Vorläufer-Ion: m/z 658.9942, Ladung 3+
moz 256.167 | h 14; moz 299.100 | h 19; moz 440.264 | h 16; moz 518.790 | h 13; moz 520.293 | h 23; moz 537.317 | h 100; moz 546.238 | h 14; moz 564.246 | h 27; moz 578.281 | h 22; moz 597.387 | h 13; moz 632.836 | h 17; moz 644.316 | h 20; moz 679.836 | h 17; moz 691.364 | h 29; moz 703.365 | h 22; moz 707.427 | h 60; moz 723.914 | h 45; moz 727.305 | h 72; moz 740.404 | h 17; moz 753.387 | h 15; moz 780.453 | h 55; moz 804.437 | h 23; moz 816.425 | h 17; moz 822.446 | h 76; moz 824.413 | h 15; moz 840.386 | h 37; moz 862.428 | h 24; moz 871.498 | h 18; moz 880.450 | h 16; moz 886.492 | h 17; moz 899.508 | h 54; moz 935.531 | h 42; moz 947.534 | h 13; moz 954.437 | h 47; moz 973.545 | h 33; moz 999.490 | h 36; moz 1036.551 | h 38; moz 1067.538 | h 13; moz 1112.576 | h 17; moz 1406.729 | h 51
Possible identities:
1) AALAPFSSYLNLYEQC[+57.0215]K | 90%
Modified residues: carbamidomethylation on C16 | Chemical formula: C90H135N21O27S | Mass error: +2.6 ppm | Matched intensity: 18% | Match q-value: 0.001 | Precursor neutral mass: 1973.961 Da
Peaks accounted for: y4 = 564.246, y5 = 727.305, y6 = 840.386, y7 = 954.437, y8 = 1067.538, b3 = 256.167, y4-H2O = 546.238

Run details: Organisms in this study: Homo sapiens and Toxoplasma gondii RH. Sample details: strain: RH AP2XII-1 mAID / AP2XI-2 mAID; material: infected human foreskin fibroblast cells; genotype: AP2XII-1 and AP2XI-2 conditional double knockdown (auxin-inducible degron); treatment: indole-3-acetic acid (AP2 depletion); time: 48 h; medium: DMEM with 10% fetal bovine serum. Proteolysis was carried out with trypsin. Data acquired on Q Exactive HF.